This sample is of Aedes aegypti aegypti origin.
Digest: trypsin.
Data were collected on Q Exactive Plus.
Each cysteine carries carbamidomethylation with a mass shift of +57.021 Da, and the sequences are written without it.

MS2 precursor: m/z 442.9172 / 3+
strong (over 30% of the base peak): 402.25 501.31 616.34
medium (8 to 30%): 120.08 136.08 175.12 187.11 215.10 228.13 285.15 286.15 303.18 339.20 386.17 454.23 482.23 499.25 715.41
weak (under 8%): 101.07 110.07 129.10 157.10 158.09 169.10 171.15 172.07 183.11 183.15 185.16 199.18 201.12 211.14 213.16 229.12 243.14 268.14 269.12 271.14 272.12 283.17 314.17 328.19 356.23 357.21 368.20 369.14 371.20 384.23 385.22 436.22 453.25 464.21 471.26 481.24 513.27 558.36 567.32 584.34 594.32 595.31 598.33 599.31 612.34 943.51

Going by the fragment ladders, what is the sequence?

Precursor record: m/z 442.9172 | charge 3+ | neutral mass 1325.730 Da.

The y ions, taken from the C-terminus, build up from water plus a proton (19.018):
y1 175.12: +156.10 = R
y2 303.18: +128.06 = Q
y3 402.25: +99.07 = V
y4 501.31: +99.06 = V
y5 616.34: +115.03 = D
y6 715.41: +99.07 = V
y8 943.51: +228.10 = a gap that could be D + L/I, or E + V, or M + P, or N + N
Delta mass, final y ion to intact peptide (MH+): 383.23 = a stretch that the mass alone does not identify

b ladder, starting at 1.007 for a proton, read from the N-terminus:
b2 228.13: +227.12 = a gap that could be A + R, or L/I + N, or Q + V
b3 285.15: +57.02 = G
b4 384.23: +99.08 = V
b5 499.25: +115.02 = D
b6 612.34: +113.09 = L/I

Putting the steps together: <227.12>GVDLVDVVQR. This is not a full sequence. L = Leu or Ile.

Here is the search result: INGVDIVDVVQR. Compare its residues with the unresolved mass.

227.12 = IN (calculated 227.127)
The peptide's calculated mass is 1325.730 Da.

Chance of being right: 99%
Fragment assignments:
101.07 → imm(Q)
129.10 → internal-GV-28
157.10 → internal-GV
158.09 → y1-17
172.07 → internal-NG
175.12 → y1
185.16 → internal-IV-28
187.11 → internal-VD-28
201.12 → internal-DI-28
213.16 → internal-IV
215.10 → internal-VD
228.13 → b2
229.12 → internal-DI
271.14 → internal-NGV
272.12 → internal-GVD
285.15 → b3
286.15 → y2-17
303.18 → y2
314.17 → internal-VDV
328.19 → internal-VDI
356.23 → a4
384.23 → b4
385.22 → y3-17
386.17 → internal-NGVD
402.25 → y3
471.26 → a5
481.24 → b5-18
482.23 → b5-17
499.25 → b5
501.31 → y4
584.34 → a6
594.32 → b6-18
595.31 → b6-17
598.33 → y5-18
599.31 → y5-17
612.34 → b6
616.34 → y5
715.41 → y6
943.51 → y8